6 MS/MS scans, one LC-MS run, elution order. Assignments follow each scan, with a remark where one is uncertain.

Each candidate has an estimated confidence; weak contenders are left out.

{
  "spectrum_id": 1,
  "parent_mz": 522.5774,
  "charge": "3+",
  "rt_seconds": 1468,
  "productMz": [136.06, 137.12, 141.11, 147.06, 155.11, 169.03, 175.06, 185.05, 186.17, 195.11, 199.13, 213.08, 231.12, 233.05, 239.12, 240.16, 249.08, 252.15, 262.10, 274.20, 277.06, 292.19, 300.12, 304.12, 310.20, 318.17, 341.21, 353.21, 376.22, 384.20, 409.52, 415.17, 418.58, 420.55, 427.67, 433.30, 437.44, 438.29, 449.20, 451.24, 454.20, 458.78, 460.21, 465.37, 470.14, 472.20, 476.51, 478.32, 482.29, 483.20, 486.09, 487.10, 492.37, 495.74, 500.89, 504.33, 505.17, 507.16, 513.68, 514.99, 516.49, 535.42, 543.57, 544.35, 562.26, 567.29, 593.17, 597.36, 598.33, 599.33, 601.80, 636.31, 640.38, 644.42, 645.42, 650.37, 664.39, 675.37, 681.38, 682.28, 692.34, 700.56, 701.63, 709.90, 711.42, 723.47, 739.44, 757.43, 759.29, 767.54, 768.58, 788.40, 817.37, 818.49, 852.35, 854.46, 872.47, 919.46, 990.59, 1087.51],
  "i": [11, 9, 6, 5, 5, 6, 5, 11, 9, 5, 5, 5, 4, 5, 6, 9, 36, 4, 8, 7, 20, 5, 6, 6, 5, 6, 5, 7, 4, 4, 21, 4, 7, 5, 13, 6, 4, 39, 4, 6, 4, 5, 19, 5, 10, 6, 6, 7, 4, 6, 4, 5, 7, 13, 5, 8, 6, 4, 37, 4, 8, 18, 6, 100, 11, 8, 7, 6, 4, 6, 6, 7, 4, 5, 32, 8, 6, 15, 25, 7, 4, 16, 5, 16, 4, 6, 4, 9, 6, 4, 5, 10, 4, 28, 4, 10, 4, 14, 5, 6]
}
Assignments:
m/z 185.05: y1+
m/z 240.16: b4++
m/z 249.08: a2+
m/z 277.06: b2+
m/z 438.29: y4+
m/z 460.21: y8++
m/z 495.74: y9++
m/z 535.42: y10-H2O++
m/z 544.35: y10++
m/z 567.29: y5+
m/z 601.80: y11++
m/z 645.42: y12++
m/z 664.39: y6-NH3+
m/z 681.38: y6+
m/z 709.90: y13++
m/z 818.49: y7+
m/z 919.46: y8+
m/z 990.59: y9+
m/z 1087.51: y10+
Call: FESDPATHNEPGVR[Label:13C(6)15N(4)] - 99%
Cleavages seen: 11 of 13
Protein match: Septin-11 (SEPTIN11, Q9NVA2)
Measured neutral mass: 1564.710 Da

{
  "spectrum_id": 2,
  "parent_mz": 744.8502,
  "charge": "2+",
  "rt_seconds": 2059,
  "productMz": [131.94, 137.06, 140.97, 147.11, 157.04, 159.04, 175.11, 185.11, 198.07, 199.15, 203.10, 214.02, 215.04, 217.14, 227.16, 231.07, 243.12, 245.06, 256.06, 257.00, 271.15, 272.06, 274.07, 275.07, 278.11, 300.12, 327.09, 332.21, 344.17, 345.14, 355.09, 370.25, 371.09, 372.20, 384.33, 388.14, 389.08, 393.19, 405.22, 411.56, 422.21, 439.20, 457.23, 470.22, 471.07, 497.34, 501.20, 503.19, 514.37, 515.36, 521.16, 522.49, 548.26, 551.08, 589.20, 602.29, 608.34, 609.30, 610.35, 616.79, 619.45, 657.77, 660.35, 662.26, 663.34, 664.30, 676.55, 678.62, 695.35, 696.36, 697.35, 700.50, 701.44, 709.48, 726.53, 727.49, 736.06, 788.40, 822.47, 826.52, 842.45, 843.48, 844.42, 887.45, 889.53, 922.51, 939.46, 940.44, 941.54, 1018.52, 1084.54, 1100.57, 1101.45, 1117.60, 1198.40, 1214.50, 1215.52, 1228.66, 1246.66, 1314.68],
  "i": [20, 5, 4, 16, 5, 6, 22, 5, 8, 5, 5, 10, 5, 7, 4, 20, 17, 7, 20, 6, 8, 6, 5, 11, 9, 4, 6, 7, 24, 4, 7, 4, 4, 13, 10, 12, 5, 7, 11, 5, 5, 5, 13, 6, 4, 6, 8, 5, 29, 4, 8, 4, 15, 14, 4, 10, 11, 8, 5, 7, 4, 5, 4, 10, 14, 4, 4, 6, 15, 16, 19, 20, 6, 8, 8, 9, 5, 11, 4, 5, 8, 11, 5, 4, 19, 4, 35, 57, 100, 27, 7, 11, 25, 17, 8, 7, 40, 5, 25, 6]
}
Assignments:
m/z 175.11: y1+
m/z 243.12: b2+
m/z 344.17: a3+
m/z 355.09: b3-NH3+
m/z 372.20: b3+
m/z 501.20: y3+
m/z 602.29: y4+
m/z 788.40: y6+ or b7+
m/z 887.45: b8+
m/z 889.53: y7+
m/z 1018.52: y8+
m/z 1100.57: y9-NH3+
m/z 1117.60: y9+
m/z 1228.66: y10-H2O+
m/z 1246.66: y10+
m/z 1314.68: b11+
Call: [Carbamidomethyl]-GQEVETSVTYYR - 70%
Measured neutral mass: 1487.686 Da

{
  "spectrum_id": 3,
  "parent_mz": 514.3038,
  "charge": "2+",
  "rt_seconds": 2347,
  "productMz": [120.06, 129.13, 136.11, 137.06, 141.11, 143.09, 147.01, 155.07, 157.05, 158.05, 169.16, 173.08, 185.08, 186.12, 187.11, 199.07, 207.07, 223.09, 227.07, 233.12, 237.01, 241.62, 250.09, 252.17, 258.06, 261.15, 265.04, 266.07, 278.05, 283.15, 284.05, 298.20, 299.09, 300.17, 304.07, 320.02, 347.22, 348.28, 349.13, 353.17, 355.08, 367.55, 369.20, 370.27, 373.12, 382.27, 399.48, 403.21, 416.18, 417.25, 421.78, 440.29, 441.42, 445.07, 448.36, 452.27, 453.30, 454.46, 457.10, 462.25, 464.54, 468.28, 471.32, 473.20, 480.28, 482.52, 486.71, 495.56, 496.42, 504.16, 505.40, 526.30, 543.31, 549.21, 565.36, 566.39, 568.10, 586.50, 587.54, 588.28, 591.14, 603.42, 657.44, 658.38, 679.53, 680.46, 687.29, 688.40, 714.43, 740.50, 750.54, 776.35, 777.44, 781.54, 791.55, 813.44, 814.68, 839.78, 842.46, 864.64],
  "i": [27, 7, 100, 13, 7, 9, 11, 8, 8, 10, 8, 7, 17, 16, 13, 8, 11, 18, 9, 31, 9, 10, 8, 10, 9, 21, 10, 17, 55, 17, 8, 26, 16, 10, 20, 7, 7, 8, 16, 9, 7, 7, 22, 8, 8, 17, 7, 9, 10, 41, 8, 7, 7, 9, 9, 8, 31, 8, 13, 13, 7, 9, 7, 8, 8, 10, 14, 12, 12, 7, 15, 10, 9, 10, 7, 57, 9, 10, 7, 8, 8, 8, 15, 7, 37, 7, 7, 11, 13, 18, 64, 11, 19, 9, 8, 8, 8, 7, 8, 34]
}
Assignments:
m/z 155.07: y1+
m/z 250.09: a2+
m/z 261.15: b2-NH3+
m/z 278.05: b2+
m/z 283.15: y2+
m/z 349.13: b3+
m/z 382.27: y3+
m/z 453.30: y4+
m/z 454.46: y4+ iso1
m/z 462.25: b4+
m/z 505.40: prec-H2O++
m/z 566.39: y5+
m/z 679.53: y6+
m/z 680.46: y6+ iso1
m/z 750.54: y7+
m/z 864.64: y8+
Call: YNALLAVQK[Label:13C(6)15N(2)] - 99%
Cleavages seen: 8 of 8
Protein match: V-type proton ATPase subunit H (ATP6V1H, Q9UI12)
Measured neutral mass: 1026.593 Da

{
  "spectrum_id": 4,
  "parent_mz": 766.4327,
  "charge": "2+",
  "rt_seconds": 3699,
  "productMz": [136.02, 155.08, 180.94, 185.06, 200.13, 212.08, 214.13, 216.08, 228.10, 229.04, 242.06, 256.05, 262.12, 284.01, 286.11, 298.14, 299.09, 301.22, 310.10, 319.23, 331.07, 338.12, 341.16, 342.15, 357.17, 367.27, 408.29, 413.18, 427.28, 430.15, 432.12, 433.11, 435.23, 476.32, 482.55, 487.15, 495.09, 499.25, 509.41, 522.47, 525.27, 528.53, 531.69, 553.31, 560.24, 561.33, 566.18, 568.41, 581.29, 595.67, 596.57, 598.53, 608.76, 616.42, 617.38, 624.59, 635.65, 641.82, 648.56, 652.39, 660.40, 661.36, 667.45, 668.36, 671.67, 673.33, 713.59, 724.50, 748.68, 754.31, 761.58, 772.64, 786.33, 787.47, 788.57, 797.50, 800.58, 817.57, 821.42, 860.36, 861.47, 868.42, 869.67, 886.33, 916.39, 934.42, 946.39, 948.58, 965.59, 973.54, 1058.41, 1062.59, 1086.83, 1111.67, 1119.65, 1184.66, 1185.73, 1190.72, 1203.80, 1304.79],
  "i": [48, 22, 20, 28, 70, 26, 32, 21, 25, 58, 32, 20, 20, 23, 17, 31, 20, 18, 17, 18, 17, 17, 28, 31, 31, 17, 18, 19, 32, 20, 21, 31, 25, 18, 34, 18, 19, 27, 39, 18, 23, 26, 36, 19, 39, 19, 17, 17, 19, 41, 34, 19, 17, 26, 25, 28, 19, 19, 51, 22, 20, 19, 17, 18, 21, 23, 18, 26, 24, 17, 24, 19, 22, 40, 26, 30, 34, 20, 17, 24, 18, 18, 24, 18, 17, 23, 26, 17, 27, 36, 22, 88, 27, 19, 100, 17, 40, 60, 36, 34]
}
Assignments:
m/z 185.06: y1+
m/z 229.04: b2+
m/z 298.14: y2+
m/z 342.15: b3+
m/z 413.18: b4+
m/z 435.23: y3+
m/z 531.69: y9++
m/z 560.24: y10++
m/z 648.56: y5+
m/z 652.39: y12++
m/z 761.58: y6+
m/z 965.59: y8+
m/z 1062.59: y9+
m/z 1119.65: y10+
m/z 1190.72: y11+
Call: VEIAGPGFINVHLR[Label:13C(6)15N(4)] - 99%
Cleavages seen: 10 of 13
Protein match: Arginine--tRNA ligase, cytoplasmic (RARS1, P54136)
Measured neutral mass: 1530.851 Da

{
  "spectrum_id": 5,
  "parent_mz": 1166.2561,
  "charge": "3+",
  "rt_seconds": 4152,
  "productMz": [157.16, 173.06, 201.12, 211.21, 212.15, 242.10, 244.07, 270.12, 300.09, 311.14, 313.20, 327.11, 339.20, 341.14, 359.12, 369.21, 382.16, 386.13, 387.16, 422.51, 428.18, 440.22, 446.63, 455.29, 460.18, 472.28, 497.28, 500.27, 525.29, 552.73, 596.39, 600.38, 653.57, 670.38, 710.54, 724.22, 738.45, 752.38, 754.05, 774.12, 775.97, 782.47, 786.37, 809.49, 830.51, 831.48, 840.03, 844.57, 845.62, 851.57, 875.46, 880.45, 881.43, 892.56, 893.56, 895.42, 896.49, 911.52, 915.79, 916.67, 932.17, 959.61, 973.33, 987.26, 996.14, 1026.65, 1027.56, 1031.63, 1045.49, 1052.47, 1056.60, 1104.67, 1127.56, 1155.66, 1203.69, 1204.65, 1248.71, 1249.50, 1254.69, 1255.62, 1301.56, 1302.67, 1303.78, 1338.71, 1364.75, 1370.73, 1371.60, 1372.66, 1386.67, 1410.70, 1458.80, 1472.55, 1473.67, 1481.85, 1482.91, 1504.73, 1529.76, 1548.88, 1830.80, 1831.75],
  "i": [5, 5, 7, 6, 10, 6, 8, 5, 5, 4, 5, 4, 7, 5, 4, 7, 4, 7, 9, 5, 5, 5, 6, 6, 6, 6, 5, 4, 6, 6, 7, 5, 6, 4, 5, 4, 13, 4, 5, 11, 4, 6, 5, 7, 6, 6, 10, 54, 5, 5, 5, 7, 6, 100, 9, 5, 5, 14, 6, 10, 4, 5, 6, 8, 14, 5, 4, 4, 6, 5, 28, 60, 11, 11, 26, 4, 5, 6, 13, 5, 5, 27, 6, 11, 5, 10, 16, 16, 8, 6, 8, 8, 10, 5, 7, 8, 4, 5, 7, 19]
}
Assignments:
m/z 173.06: a2+
m/z 201.12: b2+
m/z 738.45: b7-H2O+
m/z 782.47: b15++
m/z 809.49: b8-H2O+
m/z 840.03: b16++
m/z 1031.63: y18++
m/z 1056.60: y29+++
m/z 1364.75: b13+
m/z 1371.60: y25++
m/z 1472.55: b28-H2O++
m/z 1481.85: b28++
m/z 1548.88: y28++
Call: SIEALLEAGQAR[Label:13C(6)15N(4)]DAQDVQASQAEADQQQTR[Label:13C(6)15N(4)]LK[Label:13C(6)15N(2)] - 40%
Measured neutral mass: 3495.746 Da

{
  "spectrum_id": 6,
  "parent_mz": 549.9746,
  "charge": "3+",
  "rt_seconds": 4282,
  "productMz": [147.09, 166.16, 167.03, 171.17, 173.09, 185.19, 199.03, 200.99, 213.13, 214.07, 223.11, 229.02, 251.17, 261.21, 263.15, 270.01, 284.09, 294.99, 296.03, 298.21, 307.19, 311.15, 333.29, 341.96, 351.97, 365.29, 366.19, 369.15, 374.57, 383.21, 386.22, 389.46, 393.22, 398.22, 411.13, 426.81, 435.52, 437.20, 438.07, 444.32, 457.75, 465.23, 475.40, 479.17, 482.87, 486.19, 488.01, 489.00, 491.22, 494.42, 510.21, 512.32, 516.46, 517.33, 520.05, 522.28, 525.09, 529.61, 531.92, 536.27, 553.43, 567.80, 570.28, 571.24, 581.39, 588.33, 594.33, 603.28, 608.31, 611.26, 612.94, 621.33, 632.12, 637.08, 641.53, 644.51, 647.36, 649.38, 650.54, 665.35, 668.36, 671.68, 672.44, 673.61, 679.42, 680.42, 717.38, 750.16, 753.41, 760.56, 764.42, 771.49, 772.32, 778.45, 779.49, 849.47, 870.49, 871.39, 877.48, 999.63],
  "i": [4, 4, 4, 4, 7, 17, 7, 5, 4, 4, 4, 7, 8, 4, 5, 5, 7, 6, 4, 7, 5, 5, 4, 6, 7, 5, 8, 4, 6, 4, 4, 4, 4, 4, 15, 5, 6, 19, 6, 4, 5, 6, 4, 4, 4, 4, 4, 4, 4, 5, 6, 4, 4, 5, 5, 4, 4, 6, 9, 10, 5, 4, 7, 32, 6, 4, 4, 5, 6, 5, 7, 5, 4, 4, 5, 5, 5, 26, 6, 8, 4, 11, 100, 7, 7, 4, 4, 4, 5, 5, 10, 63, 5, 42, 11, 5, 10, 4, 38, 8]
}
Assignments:
m/z 185.19: y1+
m/z 251.17: b2+
m/z 298.21: y2+
m/z 366.19: b3+
m/z 411.13: y3+
m/z 437.20: b4+
m/z 438.07: b4+ iso1
m/z 571.24: y4+
m/z 649.38: b6+
m/z 650.54: b6+ iso1
m/z 672.44: y5+
m/z 673.61: y5+ iso1
m/z 753.41: y6-H2O+
m/z 771.49: y6+
m/z 772.32: y6+ iso1
m/z 778.45: b7+
m/z 779.49: b7+ iso1
m/z 870.49: y7+
m/z 871.39: y7+ iso1
m/z 877.48: b8+
m/z 999.63: y8+
Call: LHDAIVEVVTC[Carbamidomethyl]LLR[Label:13C(6)15N(4)] - 99%
Cleavages seen: 11 of 13
Protein match: Dynamin-1-like protein (DNM1L, O00429)
Measured neutral mass: 1646.902 Da

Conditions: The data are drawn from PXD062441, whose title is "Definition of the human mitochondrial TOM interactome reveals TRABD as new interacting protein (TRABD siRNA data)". Organism: Homo sapiens. Experimental condition: strain: HEK293 Flp-In T-REx; material: whole cell lysate; medium: SILAC DMEM high glucose with 10% dialyzed FBS; time: 72 h after siRNA transfection; silac mix: TRABD siRNA versus non-targeting siRNA. Protein cleavage by trypsin. MS2 spectra: HCD, acquired on Orbitrap Ascend. Expect fragment mass errors of up to 0.5 m/z.